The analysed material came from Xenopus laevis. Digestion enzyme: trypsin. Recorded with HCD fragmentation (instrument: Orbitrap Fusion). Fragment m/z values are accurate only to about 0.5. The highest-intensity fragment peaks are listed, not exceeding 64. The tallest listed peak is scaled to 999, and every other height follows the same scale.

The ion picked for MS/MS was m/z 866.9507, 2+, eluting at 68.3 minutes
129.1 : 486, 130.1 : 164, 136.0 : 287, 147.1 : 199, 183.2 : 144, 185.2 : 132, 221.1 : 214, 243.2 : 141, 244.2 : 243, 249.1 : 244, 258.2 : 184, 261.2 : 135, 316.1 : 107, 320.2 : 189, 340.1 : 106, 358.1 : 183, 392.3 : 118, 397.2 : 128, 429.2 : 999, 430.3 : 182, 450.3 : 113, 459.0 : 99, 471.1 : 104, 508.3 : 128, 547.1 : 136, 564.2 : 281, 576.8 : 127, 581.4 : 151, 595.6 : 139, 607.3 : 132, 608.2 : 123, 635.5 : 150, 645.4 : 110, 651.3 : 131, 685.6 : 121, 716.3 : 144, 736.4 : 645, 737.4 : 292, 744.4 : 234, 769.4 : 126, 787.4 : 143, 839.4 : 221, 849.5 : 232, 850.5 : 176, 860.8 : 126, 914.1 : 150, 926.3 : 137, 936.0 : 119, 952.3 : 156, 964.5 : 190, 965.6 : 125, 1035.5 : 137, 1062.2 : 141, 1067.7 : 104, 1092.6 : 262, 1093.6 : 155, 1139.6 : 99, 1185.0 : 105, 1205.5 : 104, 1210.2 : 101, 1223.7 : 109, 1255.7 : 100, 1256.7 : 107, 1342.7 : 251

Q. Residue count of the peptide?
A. 17 residues.

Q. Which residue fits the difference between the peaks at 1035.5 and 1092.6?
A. The spacing comes out at 57.1. That corresponds to glycine (G), residue mass 57.0.

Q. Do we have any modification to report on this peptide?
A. Negative.

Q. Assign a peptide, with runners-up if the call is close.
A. {"TFAASYGADLPPIPGQK": "99%"}

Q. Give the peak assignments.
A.
m/z 129.1: y1-H2O
m/z 136.0: imm Y
m/z 147.1: y1
m/z 221.1: a2
m/z 249.1: b2
m/z 258.2: y2-NH3
m/z 320.2: b3
m/z 429.2: y4
m/z 430.3: y4 iso1
m/z 450.3: a5
m/z 736.4: y7
m/z 737.4: y7 iso1
m/z 769.4: b8
m/z 849.5: y8
m/z 964.5: y9
m/z 965.6: y9 iso1
m/z 1035.5: y10
m/z 1092.6: y11
m/z 1093.6: y11 iso1
m/z 1255.7: y12
m/z 1342.7: y13

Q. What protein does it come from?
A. Aldehyde dehydrogenase domain-containing protein (XELAEV_18037826mg, A0A974CDA3), residues 556 to 572 (not unique: other genes encoding it, 1).

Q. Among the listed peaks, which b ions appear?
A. b2, b3 and b8.

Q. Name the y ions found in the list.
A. y1, y4, y7, y8, y9, y10, y11, y12 and y13.